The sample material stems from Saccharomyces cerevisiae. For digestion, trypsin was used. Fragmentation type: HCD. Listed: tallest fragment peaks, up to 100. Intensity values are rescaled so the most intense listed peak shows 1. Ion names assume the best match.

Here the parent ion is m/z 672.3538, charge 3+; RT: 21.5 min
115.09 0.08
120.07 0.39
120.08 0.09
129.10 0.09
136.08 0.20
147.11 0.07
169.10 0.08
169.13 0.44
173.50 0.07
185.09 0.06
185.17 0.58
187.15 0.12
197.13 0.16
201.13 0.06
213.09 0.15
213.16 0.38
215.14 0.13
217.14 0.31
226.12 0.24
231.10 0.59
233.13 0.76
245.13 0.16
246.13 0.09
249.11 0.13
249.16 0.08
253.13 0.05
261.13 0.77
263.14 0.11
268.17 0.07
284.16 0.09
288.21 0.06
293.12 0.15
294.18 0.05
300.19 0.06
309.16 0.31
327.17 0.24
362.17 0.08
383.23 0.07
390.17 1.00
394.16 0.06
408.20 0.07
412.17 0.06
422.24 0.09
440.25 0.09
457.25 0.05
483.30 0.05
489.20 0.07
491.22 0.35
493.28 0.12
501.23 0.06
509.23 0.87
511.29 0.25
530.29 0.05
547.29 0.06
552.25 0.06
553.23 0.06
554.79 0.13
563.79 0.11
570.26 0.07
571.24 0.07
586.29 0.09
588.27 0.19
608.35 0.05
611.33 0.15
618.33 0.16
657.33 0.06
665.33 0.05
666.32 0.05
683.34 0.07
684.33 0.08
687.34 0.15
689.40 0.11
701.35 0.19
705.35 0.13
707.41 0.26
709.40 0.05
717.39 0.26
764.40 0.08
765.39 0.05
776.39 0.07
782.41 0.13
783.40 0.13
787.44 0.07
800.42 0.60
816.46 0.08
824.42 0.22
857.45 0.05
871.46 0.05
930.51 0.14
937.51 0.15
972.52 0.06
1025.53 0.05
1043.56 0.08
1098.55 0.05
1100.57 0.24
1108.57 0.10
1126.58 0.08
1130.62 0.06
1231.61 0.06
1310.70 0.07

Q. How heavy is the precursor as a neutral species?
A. 2014.040 Da, where the mass equals 3 times (m/z − 1.00728).

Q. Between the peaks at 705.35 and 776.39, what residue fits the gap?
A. Between the peaks lies a gap of 71.04, matching alanine (A), for which the residue mass is 71.04.

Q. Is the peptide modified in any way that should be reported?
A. The answer is no.

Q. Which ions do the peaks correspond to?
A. {"y1": 120.07, "Imm-Y": 136.08, "a2": 185.17, "b2": 213.16, "y2-H2O": 231.10, "y2": 249.11, "internal APV": 268.17, "internal PVP": 294.18, "b3": 300.19, "internal PQT-H2O": 309.16, "internal PQT": 327.17, "b4-H2O": 383.23, "internal PYE": 390.17, "y3-H2O": 394.16, "y3": 412.17, "internal PQTL": 440.25, "internal PVPY": 457.25, "y4-H2O": 491.22, "y4": 509.23, "internal PQTLA": 511.29, "b5": 530.29, "internal PVPYE": 586.29, "internal PQTLAP": 608.35, "b7-H2O": 683.34, "b7-NH3": 684.33, "y6-H2O": 687.34, "b7": 701.35, "y6": 705.35, "y7": 776.39, "b8-H2O": 782.41, "b8-NH3": 783.40, "b8": 800.42, "y8-H2O": 871.46, "y9-H2O": 972.52, "b10": 1025.53, "y10-H2O": 1100.57, "b11-H2O": 1108.57, "b11": 1126.58, "b13": 1310.70}

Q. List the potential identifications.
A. IVSTEGNVPQTLAPVPYET (99%)

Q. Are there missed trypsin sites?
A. No.

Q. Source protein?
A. Large ribosomal subunit protein eL21A (RPL21A, Q02753), residues 140 to 158 (other genes whose proteins hold it: 1).

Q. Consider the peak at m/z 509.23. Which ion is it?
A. The ion observed at m/z 509.23 is y4. It represents the last 4 residues (PYET), charge 1+.

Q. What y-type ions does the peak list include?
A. y1, y2, y3, y4, y6 and y7.